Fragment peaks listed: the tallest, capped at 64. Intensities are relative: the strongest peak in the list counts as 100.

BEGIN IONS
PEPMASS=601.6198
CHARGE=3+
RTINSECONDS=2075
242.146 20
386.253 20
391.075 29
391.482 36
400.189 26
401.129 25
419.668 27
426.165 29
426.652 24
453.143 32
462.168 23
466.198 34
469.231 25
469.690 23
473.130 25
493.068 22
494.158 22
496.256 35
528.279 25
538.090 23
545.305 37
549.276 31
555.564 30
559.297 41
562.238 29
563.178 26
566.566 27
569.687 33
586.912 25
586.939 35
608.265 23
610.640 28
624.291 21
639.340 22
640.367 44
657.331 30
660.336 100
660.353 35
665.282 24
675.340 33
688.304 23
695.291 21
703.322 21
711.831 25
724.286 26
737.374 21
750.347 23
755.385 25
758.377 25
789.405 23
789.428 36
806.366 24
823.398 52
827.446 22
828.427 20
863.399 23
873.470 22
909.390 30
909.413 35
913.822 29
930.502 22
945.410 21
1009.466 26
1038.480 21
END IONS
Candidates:
#1 QASHAQ(deam)LGDAYDQEIR (0.50)
#2 Q(deam)ASHAQLGDAYDQEIR (0.30)
Peak labels for the leading candidate:
ion	m/z
y5	660.336
y6	823.398
y4	545.305
b9	909.413
y8	1009.466
y4-NH3	528.279
y6-NH3	806.366
y13-NH3^2+	750.347

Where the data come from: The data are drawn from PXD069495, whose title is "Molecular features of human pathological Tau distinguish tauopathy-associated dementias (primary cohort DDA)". The sample under study is from Homo sapiens. Sample details: material: cerebral cortex; clinical group: Alzheimer disease; extract: sarkosyl-insoluble fraction. Enzyme: trypsin. These spectra were measured on timsTOF Pro.